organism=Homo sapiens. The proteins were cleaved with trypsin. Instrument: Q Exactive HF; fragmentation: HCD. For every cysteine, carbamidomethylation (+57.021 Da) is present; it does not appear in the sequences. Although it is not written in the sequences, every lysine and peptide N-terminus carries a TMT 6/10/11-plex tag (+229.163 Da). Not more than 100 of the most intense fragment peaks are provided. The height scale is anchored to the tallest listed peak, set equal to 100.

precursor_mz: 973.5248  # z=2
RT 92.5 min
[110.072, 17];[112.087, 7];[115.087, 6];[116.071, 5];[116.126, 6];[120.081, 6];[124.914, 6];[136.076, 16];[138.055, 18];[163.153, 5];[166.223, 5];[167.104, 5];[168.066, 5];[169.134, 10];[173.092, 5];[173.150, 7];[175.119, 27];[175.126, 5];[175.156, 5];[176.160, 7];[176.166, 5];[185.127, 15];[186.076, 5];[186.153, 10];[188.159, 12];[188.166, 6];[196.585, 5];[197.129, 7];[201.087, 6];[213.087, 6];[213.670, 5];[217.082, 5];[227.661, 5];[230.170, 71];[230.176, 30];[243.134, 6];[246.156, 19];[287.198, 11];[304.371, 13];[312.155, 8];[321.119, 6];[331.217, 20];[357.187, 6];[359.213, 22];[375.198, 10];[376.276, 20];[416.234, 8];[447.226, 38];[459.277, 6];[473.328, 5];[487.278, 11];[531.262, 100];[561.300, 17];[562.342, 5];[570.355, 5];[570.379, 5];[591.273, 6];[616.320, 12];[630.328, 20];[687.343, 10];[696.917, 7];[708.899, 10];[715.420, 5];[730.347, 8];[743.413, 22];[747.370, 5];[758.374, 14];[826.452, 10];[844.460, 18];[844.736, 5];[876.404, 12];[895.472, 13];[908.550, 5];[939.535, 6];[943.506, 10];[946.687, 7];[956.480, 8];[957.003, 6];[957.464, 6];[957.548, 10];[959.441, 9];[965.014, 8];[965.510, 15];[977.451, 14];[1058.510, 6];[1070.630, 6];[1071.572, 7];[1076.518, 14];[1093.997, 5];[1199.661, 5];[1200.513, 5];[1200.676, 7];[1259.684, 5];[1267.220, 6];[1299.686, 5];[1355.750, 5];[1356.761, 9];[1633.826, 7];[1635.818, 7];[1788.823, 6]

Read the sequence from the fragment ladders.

Neutral precursor mass: 1945.035 Da, from m/z 973.5248 at charge 2+.

y ladder, starting at 19.018 for water plus a proton, read from the C-terminus:
y1 175.119: +156.101 = R
y2 246.156: +71.037 = A
y3 375.198: +129.042 = E
y(n) 747.370: +372.172 = a mass that would fit W + W
Step from the final y ion to the whole peptide (MH+): 1198.67 = a gap, left open

Series: b; read from: N-terminus; start: a proton (1.007):
b1 359.213: +358.206 = E with the terminal +229.16
b2 416.234: +57.021 = G
b3 531.262: +115.028 = D
b4 630.328: +99.066 = V
b5 743.413: +113.085 = L/I
b6 844.460: +101.047 = T
b7 957.548: +113.088 = L/I
b8 1070.630: +113.082 = L/I
b9 1199.661: +129.031 = E

Partial sequence: EGDVLTLLE[gap 372.172]EAR. Leu and Ile weigh the same, so both are written L.

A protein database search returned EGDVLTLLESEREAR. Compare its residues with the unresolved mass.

Gap 372.172 -> SER (372.176)
The whole peptide comes to 1945.032 Da, against 1945.035 measured.

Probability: 0.99
Peak assignments: b3 (531.262); intact tag (230.170); y1 (175.119); b5 (743.413); b1 (359.213); b4 (630.328); a1 (331.217); y2 (246.156); b6 (844.460); prec-NH3++ 13C (965.510); b6-H2O (826.452); b7 (957.548); y3 (375.198); y6-NH3 (730.347); b2 (416.234); prec-NH3++ (965.014); Imm-R-NH3 (112.087); b8 (1070.630); b7-H2O (939.535); y3-H2O (357.187); b9 (1199.661); y6 (747.370); y11-NH3 (1299.686); a5 (715.420)